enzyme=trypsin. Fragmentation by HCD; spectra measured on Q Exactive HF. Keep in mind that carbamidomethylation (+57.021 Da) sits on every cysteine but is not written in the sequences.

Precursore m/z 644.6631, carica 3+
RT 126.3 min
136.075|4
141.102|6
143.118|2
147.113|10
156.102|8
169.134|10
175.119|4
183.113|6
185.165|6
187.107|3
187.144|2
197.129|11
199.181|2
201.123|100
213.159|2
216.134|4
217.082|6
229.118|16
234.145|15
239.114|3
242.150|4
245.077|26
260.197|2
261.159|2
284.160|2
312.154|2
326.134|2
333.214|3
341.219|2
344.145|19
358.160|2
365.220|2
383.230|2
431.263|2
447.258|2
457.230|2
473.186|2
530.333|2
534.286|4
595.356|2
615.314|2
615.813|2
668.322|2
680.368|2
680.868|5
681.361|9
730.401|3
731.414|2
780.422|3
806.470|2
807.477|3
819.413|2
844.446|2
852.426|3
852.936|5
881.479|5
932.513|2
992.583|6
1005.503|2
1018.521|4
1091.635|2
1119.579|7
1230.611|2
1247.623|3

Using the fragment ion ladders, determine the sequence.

Given a precursor m/z of 644.6631 and a charge of 3+, the neutral mass equals 1930.967 Da.

From the C-terminus, the y series, with water plus one proton (19.018) as its origin:
y1 147.113: +128.095 = K
y2 234.145: +87.032 = S
y3 333.214: +99.069 = V
y4 447.258: +114.044 = N
y5 534.286: +87.028 = S
y6 681.361: +147.075 = F
y7 780.422: +99.061 = V
y8 881.479: +101.057 = T
y9 1018.521: +137.042 = H
y10 1119.579: +101.058 = T
y11 1247.623: +128.044 = Q
Gap between the last y ion and the whole peptide (MH+): 684.35 = a gap that this step does not resolve

The b series is read from the N-terminus and starts from a proton (1.007):
b2 229.118: +228.111 = a gap, perhaps D + L/I, or E + V, or M + P
b3 344.145: +115.027 = D
b4 473.186: +129.041 = E

Across the two ladders, b 473.186 to the complement of y 1247.623: 212.17 = a gap that this step does not resolve

These steps get as far as {228.111}DE{212.17}QTHTVFSNVSK, leaving the gaps open.

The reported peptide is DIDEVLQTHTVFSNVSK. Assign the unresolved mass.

228.111 Da is DI, whose residues add up to 228.111.
212.17 Da is VL, whose residues add up to 212.152.
Calculated mass 1930.964 Da; observed 1930.967 Da.

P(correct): 99%
Ion assignments:
- y_1, 147.11
- internal VL-28, 185.17
- internal VS, 187.11
- a_2, 201.12
- internal VL, 213.16
- y_2-18, 216.13
- internal DE-28, 217.08
- b_2, 229.12
- y_2, 234.15
- internal TH, 239.11
- internal LQ, 242.15
- internal DE, 245.08
- b_3-18, 326.13
- y_3, 333.21
- internal VLQ, 341.22
- b_3, 344.15
- internal IDE, 358.16
- y_4, 447.26
- internal IDEV, 457.23
- b_4, 473.19
- y_5, 534.29
- y_11-18^2+, 615.31
- y_11-17^2+, 615.81
- y_12^2+, 680.87
- y_6, 681.36
- y_13^2+, 730.40
- y_7, 780.42
- y_15^2+, 852.43
- y_8, 881.48
- y_9, 1018.52
- y_10, 1119.58
- y_11-17, 1230.61
- y_11, 1247.62